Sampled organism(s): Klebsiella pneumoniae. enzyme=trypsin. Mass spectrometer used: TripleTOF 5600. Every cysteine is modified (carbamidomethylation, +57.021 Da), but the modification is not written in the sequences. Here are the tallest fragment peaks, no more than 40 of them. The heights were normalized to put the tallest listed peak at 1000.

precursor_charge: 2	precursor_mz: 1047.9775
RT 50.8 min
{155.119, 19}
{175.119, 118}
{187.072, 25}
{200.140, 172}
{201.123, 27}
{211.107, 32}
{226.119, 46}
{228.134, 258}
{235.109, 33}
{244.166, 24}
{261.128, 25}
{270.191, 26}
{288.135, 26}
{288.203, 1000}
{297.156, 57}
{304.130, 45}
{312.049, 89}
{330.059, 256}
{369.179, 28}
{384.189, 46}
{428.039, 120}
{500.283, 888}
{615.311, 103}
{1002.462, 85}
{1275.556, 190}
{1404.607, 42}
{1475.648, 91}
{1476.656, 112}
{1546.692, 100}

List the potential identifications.
NLSSFAAEGSECQVDPDLR, confident

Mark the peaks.
175.119 y1, 187.072 int(EG), 200.140 a2, 201.123 int(LS), 211.107 b2-NH3, 228.134 b2, 235.109 int(SF), 270.191 y2-H2O, 288.203 y2, 297.156 b3-H2O, 384.189 b4-H2O, 500.283 y4, 615.311 y5, 1002.462 y8, 1275.556 y11, 1404.607 y12, 1475.648 y13, 1476.656 y13 M+1, 1546.692 y14

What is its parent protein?
Glyoxalase (elbB, A0A378B3S0), residues 122 to 140; it is shared, with other genes numbering 1.